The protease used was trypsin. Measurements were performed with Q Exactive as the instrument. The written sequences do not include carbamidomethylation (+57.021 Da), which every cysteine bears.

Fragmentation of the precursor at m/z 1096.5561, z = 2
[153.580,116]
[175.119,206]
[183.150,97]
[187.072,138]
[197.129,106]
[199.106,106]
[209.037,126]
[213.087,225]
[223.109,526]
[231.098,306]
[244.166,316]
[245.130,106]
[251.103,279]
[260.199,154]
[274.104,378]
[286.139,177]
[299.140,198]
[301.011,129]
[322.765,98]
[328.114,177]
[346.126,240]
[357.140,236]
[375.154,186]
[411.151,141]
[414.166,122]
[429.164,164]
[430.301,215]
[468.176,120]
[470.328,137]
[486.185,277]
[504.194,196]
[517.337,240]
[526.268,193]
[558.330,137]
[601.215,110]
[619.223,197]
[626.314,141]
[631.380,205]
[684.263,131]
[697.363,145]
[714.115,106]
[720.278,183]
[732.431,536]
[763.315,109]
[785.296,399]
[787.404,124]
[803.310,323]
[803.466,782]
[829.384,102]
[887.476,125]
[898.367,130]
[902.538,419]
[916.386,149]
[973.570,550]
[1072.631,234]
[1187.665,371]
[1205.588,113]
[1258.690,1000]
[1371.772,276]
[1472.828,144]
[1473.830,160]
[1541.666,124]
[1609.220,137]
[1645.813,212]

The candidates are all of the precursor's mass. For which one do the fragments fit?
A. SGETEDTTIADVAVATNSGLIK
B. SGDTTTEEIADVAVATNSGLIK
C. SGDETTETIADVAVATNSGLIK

(A)

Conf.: 0.99
Matched peaks:
ion	m/z
y13	1258.690
y8	803.466
y10	973.570
y7	732.431
y9	902.538
b3	274.104
y12	1187.665
b8-H2O	803.310
ET internal	231.098
b5-H2O	486.185
y14	1371.772
TED internal	346.126
y5	517.337
b4-H2O	357.140
y11	1072.631
ET-H2O internal	213.087
y4	430.301
y6	631.380
b6	619.223
b5	504.194
b4	375.154
b7	720.278
TED-H2O internal	328.114
ADV internal	286.139
y15 iso1	1473.830
y2	260.199
b9-H2O	916.386
y15	1472.828
GE internal	187.072
b6-H2O	601.215